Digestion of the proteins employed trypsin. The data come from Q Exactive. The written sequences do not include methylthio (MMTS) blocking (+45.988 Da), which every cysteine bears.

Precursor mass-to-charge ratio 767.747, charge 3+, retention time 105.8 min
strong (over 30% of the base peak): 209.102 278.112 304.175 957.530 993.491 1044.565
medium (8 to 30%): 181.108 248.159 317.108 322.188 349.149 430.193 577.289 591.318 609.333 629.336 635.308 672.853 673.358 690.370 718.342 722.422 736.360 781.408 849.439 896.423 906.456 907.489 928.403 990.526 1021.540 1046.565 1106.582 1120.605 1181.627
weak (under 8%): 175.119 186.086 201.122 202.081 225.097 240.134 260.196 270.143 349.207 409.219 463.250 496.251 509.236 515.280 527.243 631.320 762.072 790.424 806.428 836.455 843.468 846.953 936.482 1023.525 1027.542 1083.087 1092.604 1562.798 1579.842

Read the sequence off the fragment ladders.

For precursor m/z 767.747 and charge 3+: neutral mass 2300.219 Da.

y-ion ladder, read starting at the C-terminus, from H2O plus a proton (19.018):
y2 248.159: +229.141 = a gap (could be K + T, in either order)
y3 349.207: +101.048 = T
y4 463.250: +114.043 = N
y5 577.289: +114.039 = N
y6 690.370: +113.081 = L/I
y? 957.530: +267.160 = an open gap
y? 1044.565: +87.035 = S
y? 1181.627: +137.062 = H
MH+ exceeds the last y ion by 1119.60, corresponding to an open gap

b ions: N-terminus first, starting mass one proton (1.007):
b2 209.102: +208.095 = a gap (could be A + H, in either order)
b3 322.188: +113.086 = L/I
b4 409.219: +87.031 = S
b5 496.251: +87.032 = S
b6 609.333: +113.082 = L/I
b7 722.422: +113.089 = L/I
b? 836.455: +114.033 = a mass that would fit N, or G + G
b? 907.489: +71.034 = A
b? 1021.540: +114.051 = N
b? 1120.605: +99.065 = V

These singly charged ions give only part of the sequence: {208.095}LSSLL{114.033}ANVHS{267.160}LNNT{229.141}. L is written for L/I.

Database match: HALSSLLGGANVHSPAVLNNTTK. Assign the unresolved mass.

208.095 = HA (calculated 208.096)
114.033 = GG (calculated 114.043)
267.160 = PAV (calculated 267.158)
229.141 = TK (calculated 229.143)
Total: 2300.224 Da calculated, 2300.219 Da from the precursor.

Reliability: high, 99%
Fragment ions: 181.11: a2; 186.09: internal AN; 201.12: internal LS; 209.10: b2; 225.10: internal HS; 248.16: y2; 304.18: b3-H2O; 322.19: b3; 349.21: y3; 409.22: b4; 463.25: y4; 496.25: b5; 577.29: y5; 591.32: y11++; 609.33: b6; 629.34: b13++; 672.85: b14++; 673.36: y6-NH3; 690.37: y6; 722.42: b7; 762.07: precursor-NH3+++; 781.41: y16-H2O++; 806.43: b17++; 836.46: b9; 843.47: y8-NH3; 846.95: y17++; 907.49: b10; 957.53: y9; 990.53: y20++; 1021.54: b11; 1027.54: b21++; 1044.57: y10; 1120.61: b12; 1181.63: y11; 1562.80: y16-NH3